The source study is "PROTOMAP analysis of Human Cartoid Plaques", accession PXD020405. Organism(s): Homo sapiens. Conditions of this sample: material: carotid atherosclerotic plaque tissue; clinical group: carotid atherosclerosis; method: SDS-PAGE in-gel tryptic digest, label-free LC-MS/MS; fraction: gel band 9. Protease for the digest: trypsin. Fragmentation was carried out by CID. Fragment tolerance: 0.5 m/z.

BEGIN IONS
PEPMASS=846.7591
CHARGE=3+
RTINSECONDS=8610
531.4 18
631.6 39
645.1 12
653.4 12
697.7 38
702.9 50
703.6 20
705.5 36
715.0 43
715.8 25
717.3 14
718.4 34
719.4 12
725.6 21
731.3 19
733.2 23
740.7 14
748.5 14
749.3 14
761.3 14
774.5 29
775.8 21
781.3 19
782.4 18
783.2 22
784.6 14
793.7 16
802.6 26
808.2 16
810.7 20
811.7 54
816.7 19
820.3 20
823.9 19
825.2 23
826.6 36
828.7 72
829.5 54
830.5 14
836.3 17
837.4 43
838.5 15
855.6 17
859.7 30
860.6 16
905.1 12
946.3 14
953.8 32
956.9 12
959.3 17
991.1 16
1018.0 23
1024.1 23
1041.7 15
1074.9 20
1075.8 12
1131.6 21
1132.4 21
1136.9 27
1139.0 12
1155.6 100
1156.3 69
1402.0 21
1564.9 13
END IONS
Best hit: LGVLYWKLDADKYENDPELEK - 85% / another sequence or form - 15%
Chemical formula: C117H176N26O37; Intensity explained: 3%; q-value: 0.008; Protein match: Acireductone dioxygenase (ADI1, Q9BV57); Species: Homo sapiens
Peak labels: 774.5 [b13-H2O(2+) or y13-H2O(2+)], 905.1 [b15(2+)]